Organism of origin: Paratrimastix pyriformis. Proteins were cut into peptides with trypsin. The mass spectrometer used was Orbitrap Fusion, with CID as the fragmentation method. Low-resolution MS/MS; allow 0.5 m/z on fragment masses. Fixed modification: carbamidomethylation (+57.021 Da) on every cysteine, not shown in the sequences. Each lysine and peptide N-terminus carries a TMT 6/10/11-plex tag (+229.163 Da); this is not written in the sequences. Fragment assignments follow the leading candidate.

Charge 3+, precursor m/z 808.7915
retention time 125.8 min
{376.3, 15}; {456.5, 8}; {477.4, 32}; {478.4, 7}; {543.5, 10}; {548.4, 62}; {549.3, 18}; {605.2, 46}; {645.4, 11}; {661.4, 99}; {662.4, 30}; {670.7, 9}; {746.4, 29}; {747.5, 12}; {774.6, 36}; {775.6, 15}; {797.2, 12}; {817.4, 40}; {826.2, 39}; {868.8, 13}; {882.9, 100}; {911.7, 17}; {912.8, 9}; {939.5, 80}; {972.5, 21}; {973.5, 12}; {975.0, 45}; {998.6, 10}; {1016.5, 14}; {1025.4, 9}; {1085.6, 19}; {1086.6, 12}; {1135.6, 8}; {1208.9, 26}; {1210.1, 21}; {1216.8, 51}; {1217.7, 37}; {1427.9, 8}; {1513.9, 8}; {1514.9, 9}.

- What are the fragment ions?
  376.3 is y1, 456.5 is y6^2, 477.4 is y2, 478.4 is y2 iso1, 543.5 is b8^2, 548.4 is y3, 549.3 is y3 iso1, 605.2 is y9^2, 645.4 is b4, 661.4 is y4, 662.4 is y4 iso1, 670.7 is y10^2, 746.4 is b5, 747.5 is b5 iso1, 774.6 is y5, 775.6 is y5 iso1, 826.2 is b13^2, 882.9 is b14^2, 911.7 is y6, 912.8 is y6 iso1, 939.5 is b15^2, 972.5 is b7, 973.5 is b7 iso1, 975.0 is b16^2, 998.6 is y7, 1025.4 is b17^2, 1085.6 is b8, 1086.6 is b8 iso1, 1208.9 is y9, 1210.1 is y9 iso1, 1216.8 is b9, 1217.7 is b9 iso1, 1513.9 is b12, 1514.9 is b12 iso1

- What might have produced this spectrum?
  {"ATNETPELMPLSHLLATK": "99%"}

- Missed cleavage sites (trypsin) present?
  There are none.

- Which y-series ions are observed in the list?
  y1, y2, y3, y4, y5, y6, y7, y9 and y10.